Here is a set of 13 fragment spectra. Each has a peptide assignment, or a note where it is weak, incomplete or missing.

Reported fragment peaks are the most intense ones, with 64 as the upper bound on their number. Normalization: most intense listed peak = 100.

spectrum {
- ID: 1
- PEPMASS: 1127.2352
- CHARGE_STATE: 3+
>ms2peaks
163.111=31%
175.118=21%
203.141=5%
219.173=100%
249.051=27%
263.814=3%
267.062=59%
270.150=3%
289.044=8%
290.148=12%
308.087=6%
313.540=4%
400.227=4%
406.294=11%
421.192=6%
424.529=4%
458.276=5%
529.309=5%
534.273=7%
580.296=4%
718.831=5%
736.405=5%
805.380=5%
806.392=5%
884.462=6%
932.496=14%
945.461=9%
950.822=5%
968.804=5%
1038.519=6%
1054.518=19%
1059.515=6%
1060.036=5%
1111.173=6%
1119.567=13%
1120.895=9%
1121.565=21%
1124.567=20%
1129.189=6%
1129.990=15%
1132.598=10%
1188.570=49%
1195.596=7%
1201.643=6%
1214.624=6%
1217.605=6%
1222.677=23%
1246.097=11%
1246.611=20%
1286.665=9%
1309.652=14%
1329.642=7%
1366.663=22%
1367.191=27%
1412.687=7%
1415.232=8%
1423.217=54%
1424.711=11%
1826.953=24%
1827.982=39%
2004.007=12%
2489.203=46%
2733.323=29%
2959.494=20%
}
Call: AFAMIIDKLEEDINSSMTNSTAASRPPVTLR as its M+1 isotope
Assignment confidence: 0.80
Other candidates: AFAMIIDKLEEDINSSMTN(+0.98)STAASRPPVTLR, probability 0.05; something unlisted, probability 0.15
Deamidation and a 13C precursor both add about 1 Da.
Peak annotations under the best match:
1423.217,y26^2
1188.570,y22^2
2489.203,y23
1366.663,y25^2
175.118,y1
290.148,b3
1132.598,b10
1120.895,parent-H2O^3
945.461,y18^2
534.273,b5
421.192,b4
1059.515,y20^2

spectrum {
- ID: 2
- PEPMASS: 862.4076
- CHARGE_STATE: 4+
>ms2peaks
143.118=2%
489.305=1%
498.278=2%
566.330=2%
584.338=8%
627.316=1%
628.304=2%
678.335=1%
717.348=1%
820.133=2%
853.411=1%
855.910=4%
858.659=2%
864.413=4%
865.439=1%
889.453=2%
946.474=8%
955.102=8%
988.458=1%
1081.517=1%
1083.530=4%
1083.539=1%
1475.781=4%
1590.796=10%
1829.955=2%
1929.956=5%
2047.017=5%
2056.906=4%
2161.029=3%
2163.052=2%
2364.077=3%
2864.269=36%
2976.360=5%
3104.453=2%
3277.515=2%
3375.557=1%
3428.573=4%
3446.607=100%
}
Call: AVGDKLPEC(+57.02)EADDGC(+57.02)PK(+14.02)PPEIAHGYVEHSVR
Assignment confidence: 0.35
Other candidates: something unlisted, probability 0.65
Peak annotations:
3446.607,parent
1590.796,y14
955.102,y25^3
584.338,b6
946.474,y8
2976.360,y26
2047.017,y18
1083.530,y9
2364.077,b22
1829.955,y16
889.453,y7
566.330,b6-H2O
143.118,a2
3104.453,y27
498.278,y4
627.316,y5
3375.557,y30
1081.517,y19^2

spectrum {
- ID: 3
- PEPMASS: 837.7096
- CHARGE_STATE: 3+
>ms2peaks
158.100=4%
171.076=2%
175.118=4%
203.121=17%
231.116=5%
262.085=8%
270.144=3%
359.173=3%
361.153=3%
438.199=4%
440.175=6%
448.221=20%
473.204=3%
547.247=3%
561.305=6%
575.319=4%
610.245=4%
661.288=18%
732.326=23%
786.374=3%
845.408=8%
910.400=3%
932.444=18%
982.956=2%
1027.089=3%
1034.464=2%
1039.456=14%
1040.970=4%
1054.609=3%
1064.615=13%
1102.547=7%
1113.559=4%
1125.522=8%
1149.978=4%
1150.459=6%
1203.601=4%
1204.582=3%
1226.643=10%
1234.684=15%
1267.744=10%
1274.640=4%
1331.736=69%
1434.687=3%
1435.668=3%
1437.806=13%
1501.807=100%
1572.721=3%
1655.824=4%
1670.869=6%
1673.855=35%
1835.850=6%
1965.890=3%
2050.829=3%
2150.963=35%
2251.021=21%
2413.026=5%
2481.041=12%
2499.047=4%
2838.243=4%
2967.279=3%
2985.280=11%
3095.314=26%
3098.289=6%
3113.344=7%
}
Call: unidentified

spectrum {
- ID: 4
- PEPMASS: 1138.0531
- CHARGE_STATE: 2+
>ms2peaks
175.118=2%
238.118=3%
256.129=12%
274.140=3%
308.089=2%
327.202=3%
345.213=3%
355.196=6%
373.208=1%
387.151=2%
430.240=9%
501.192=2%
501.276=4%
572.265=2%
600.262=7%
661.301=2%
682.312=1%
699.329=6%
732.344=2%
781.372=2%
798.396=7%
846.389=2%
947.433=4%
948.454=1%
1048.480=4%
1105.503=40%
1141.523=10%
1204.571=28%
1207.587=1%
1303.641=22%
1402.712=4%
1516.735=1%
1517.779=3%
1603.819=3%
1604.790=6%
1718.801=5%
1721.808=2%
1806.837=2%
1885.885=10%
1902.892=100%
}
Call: VSSVPSN(+0.98)SNVVVGTTNAC(+57.02)APSAR
Assignment confidence: 0.50
Other candidates: VSSVPSNSN(+0.98)VVVGTTNAC(+57.02)APSAR, probability 0.40
The fragments leave the site open.
Peak annotations under the best match:
1902.892,y19
1105.503,y11
1204.571,y12
1303.641,y13
256.129,b3-H2O
430.240,y4
600.262,PSN(+0.98)SNV internal
355.196,b4-H2O
1718.801,y17
1048.480,y10
501.276,y5
947.433,y9
1402.712,y14
274.140,b3
345.213,a4
846.389,y8
661.301,y6
732.344,y7
501.192,PSN(+0.98)SN internal
387.151,PSN(+0.98)S internal
175.118,y1
373.208,b4

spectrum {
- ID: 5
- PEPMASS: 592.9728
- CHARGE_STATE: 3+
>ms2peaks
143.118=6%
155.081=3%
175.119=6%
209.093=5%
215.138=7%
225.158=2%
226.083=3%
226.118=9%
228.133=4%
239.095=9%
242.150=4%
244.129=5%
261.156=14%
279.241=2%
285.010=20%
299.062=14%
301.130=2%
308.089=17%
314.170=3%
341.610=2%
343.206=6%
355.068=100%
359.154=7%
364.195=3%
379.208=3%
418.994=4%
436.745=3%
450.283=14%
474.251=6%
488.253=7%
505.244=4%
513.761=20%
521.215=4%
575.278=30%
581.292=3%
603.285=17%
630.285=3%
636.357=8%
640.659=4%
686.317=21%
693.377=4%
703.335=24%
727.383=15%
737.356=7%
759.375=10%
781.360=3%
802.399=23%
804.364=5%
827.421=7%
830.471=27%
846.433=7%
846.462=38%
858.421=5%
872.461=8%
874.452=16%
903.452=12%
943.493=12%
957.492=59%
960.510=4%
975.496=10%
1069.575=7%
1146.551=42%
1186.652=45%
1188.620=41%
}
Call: VK(+14.02)AHYGGFTVQNEANK
Assignment confidence: 0.40
Other candidates: something unlisted, probability 0.60
Peak annotations:
957.492,b9-H2O
1146.551,y11-H2O
846.462,a8
575.278,y5
703.335,y6
802.399,y7
686.317,y6-NH3
874.452,b8
727.383,b7
261.156,y2
450.283,b4
903.452,y8
975.496,b9
488.253,b9^2
244.129,y2-NH3
364.195,b7^2
225.158,b2-NH3

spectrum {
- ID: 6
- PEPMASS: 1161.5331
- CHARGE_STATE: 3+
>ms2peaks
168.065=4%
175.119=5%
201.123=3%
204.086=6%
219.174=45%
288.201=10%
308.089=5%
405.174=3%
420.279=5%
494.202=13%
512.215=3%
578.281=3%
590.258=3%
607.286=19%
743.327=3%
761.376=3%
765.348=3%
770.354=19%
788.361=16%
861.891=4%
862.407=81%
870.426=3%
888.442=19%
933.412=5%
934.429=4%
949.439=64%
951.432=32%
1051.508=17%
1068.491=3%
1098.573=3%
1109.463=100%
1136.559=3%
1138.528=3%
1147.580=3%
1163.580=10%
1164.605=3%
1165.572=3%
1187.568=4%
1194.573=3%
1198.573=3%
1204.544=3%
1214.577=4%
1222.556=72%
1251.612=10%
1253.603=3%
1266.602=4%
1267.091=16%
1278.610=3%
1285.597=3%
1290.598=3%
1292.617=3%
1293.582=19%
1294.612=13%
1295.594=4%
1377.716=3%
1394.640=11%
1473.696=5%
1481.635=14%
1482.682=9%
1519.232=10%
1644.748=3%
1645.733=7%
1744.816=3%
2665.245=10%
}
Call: SFGGYLYYPGSYPSSLVYSTALC(+57.02)SPSTC(+57.02)Q(+0.98)LR
Assignment confidence: 0.85
Other candidates: something unlisted, probability 0.15
Calculated monoisotopic mass: 3481.5846 Da | Bond coverage: 13 of 30 | Order not fixed by the main ion series: S1-Y5, L6-Y7, P9-V17, Y18-S19, S26-Q29
Peak annotations:
1109.463,y9
862.407,y7
1222.556,y10
949.439,y8
951.432,b8
770.354,b7-H2O
1293.582,y11
607.286,b6-H2O
788.361,b7
494.202,b5-H2O
1394.640,y12
288.201,y2
175.119,y1
933.412,b8-H2O
1266.602,y23^2
1644.748,y14
1204.544,y10-H2O
201.123,SL internal
512.215,b5
405.174,YPGS internal
765.348,y6

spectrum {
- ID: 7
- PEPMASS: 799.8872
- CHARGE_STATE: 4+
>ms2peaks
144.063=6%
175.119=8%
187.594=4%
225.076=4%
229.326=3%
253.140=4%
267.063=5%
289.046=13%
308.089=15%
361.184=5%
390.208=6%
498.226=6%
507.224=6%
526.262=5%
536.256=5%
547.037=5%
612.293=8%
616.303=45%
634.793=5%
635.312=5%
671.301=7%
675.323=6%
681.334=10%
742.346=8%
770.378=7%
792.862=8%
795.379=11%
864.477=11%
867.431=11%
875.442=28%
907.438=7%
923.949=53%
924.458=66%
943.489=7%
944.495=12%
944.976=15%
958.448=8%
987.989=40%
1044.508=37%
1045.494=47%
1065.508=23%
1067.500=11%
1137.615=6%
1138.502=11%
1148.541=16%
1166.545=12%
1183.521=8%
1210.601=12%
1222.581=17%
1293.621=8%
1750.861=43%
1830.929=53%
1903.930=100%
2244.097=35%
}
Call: GAP(+15.99)GEKGEGGPP(+15.99)GVAGPP(+15.99)GGSGPAGPP(+15.99)GP(+15.99)QGVKGER
Assignment confidence: 0.20
Other candidates: GAP(+15.99)GEKGEGGPP(+15.99)GVAGPP(+15.99)GGSGPAGP(+15.99)P(+15.99)GPQGVKGER, probability 0.05; something unlisted, probability 0.75
The fragments leave the site open.
Peak annotations under the best match:
1903.930,y21
924.458,y20^2 iso1
923.949,y20^2
616.303,y20^3
987.989,y22^2
2244.097,y25
875.442,y19^2
1222.581,b14
1210.601,y12
795.379,parent-H2O^4
681.334,y14-NH3^2
1293.621,b15
742.346,b8
958.448,b23^2
175.119,y1
943.489,y9
635.312,y21^3
361.184,y3

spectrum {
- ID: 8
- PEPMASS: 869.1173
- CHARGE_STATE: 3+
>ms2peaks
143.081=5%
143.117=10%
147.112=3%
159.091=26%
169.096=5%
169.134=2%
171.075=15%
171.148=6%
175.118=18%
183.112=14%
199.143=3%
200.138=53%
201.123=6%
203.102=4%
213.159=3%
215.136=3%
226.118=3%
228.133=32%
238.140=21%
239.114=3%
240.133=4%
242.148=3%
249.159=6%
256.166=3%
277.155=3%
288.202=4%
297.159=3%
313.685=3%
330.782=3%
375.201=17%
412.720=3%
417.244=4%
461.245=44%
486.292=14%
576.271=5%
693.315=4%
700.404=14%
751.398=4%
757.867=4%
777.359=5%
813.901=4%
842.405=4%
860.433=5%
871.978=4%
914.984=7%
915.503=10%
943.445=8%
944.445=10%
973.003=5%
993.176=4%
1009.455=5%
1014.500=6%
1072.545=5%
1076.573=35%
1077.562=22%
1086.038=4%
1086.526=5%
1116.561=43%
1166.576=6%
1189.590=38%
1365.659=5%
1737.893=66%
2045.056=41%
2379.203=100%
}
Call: NIFWTDSNLDRIEVAK(+14.02)LDGTQR
Assignment confidence: 0.25
Other candidates: NIFWTDSNLDRIE(+14.02)VAKLDGTQR, probability 0.10; something unlisted, probability 0.65
The fragments leave the site open.
Peak annotations under the best match:
200.138,a2
461.245,y4
2045.056,y18
228.133,b2
159.091,W immonium
175.118,y1
375.201,b3
700.404,y12^2
777.359,b6
576.271,y5

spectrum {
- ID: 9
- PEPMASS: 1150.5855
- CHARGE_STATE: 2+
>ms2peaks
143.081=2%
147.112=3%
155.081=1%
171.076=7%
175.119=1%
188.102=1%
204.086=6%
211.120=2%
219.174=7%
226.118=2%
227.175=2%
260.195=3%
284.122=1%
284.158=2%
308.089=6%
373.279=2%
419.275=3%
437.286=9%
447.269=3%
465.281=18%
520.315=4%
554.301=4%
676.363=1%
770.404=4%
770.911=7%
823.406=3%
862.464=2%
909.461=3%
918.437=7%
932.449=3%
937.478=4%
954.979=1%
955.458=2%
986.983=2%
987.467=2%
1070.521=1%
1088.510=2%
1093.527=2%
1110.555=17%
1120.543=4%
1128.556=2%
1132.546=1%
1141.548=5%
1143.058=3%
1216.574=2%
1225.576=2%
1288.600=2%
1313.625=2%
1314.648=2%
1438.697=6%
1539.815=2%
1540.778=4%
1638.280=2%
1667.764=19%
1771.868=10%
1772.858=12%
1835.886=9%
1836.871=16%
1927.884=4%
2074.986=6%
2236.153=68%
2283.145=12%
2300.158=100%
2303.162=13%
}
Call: IITHPNFNGN(+0.98)TLDNDIM(+15.99)LIK
Assignment confidence: 0.55
Other candidates: IITHPNFN(+0.98)GNTLDNDIM(+15.99)LIK, probability 0.25; IITHPN(+0.98)FNGNTLDNDIM(+15.99)LIK, probability 0.10
The fragments leave the site open.
Peak annotations under the best match:
2300.158,parent
1667.764,b15
465.281,b4
1835.886,y16
437.286,a4
918.437,y16^2
1438.697,b13
1927.884,b17
520.315,y4
937.478,b8
260.195,y2
447.269,b4-H2O
147.112,y1
373.279,y3
862.464,y7
986.983,y17^2
227.175,b2
954.979,y17-CH4SO^2

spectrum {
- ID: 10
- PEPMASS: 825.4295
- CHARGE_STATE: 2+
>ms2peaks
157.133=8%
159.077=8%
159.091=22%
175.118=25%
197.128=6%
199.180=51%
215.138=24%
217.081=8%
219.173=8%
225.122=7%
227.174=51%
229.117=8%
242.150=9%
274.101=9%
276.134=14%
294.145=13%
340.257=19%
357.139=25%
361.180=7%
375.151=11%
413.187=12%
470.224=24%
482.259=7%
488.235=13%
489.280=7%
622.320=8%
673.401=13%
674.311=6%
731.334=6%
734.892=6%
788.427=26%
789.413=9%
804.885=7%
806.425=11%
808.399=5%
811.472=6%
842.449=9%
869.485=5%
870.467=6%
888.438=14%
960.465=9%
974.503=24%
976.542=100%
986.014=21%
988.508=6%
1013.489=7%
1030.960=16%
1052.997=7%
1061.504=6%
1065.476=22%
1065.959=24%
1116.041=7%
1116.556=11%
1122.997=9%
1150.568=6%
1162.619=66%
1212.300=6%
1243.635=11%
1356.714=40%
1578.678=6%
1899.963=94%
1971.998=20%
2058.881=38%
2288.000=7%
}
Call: SADTLWGIQK(+14.02)ELQF
Assignment confidence: 0.70
Other candidates: SADTLWGIQKE(+14.02)LQF, probability 0.20
The fragments leave the site open.
Peak annotations under the best match:
976.542,y8
1162.619,y9
1356.714,b12
788.427,y6-H2O
357.139,b4-H2O
470.224,b5-H2O
159.091,W immonium
276.134,y2-H2O
294.145,y2
488.235,b5
375.151,b4
806.425,y6
1243.635,b11
789.413,y6-NH3
274.101,b3
159.077,b2
622.320,b11^2
731.334,b7
674.311,b6

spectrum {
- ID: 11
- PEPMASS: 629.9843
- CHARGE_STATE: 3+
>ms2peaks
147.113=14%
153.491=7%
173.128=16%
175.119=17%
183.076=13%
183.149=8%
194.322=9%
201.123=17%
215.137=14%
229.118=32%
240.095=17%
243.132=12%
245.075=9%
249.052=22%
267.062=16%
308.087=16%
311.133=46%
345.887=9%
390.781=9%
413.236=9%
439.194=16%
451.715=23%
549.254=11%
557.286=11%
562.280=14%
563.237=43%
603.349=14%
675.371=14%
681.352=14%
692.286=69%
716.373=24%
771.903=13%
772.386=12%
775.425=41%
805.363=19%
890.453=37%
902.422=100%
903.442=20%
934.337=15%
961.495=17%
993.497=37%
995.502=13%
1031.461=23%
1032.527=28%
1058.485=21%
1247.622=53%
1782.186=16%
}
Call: EAQQALGSAAADATEAK(+14.02)NK
Assignment confidence: 0.30
Other candidates: EAQQALGSAAADATE(+14.02)AKNK, probability 0.10; something unlisted, probability 0.60
The fragments leave the site open.
Peak annotations under the best match:
1247.622,y13
311.133,b3-H2O
775.425,y7
890.453,y8
1032.527,y10
716.373,y15^2
961.495,y9
439.194,b4-H2O
603.349,y5
147.113,y1
771.903,y16-NH3^2
183.076,b2-H2O

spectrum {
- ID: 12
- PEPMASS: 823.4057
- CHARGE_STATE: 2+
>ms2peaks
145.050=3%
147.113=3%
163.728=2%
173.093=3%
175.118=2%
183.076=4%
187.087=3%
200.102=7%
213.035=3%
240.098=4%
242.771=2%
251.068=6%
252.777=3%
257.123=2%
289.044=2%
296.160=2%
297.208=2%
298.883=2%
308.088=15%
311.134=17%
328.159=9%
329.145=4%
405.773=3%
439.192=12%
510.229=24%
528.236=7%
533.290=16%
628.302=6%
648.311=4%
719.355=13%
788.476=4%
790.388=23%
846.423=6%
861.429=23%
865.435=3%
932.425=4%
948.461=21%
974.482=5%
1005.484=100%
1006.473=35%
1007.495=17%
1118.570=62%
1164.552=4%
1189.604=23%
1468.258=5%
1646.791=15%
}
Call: EAQQALGSAAADATE(+14.02)AK
Assignment confidence: 0.80
Other candidates: something unlisted, probability 0.20
Peak annotations:
1005.484,y11
1118.570,y12
510.229,b5-H2O
790.388,y8
861.429,y9
1189.604,y13
948.461,y10
311.134,b3-H2O
533.290,y5
719.355,y7
439.192,b4-H2O
328.159,AQQ internal
200.102,AQ internal
528.236,b5
183.076,b2-H2O
648.311,y6
329.145,b3
147.113,y1
173.093,a2
257.123,QQ internal

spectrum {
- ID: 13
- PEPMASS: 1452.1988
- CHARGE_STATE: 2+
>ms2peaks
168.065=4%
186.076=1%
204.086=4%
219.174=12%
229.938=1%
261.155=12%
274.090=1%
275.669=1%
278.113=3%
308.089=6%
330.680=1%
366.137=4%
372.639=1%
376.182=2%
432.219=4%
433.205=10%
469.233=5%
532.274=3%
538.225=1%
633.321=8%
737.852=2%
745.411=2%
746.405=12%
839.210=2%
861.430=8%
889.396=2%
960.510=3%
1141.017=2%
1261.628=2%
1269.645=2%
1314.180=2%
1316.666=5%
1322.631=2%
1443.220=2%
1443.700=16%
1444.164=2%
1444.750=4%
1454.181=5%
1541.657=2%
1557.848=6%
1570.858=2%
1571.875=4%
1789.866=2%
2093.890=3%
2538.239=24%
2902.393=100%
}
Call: NYSPYYNTIDDLKDQIVDLTVGN(+0.98)NK
Assignment confidence: 0.95
Calculated monoisotopic mass: 2902.3872 Da | Bond coverage: 12 of 24 | Order not fixed by the main ion series: N1-Y2, S3-D11, D14-I16, N24-K25
Peak annotations:
1443.700,parent-NH3^2
261.155,y2
746.405,y7
433.205,y4
861.430,y8
633.321,y6
1557.848,y14
1316.666,y12
1444.750,y13
532.274,y5
960.510,y9
278.113,b2
1261.628,y22-NH3^2
376.182,y3

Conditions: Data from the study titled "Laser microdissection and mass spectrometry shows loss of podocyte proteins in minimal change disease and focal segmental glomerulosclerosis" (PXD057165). Biological source: Homo sapiens. Observational proteomic study comparing podocyte proteins in laser-microdissected glomeruli from kidney biopsies of adults with minimal change disease and primary focal segmental glomerulosclerosis against membranous nephropathy (proteinuric control) and time-zero kidney transplant biopsies (nonproteinuric control). Each case was processed and analysed separately by label-free LC-MS/MS. Protease used: trypsin. Spectra from Q Exactive.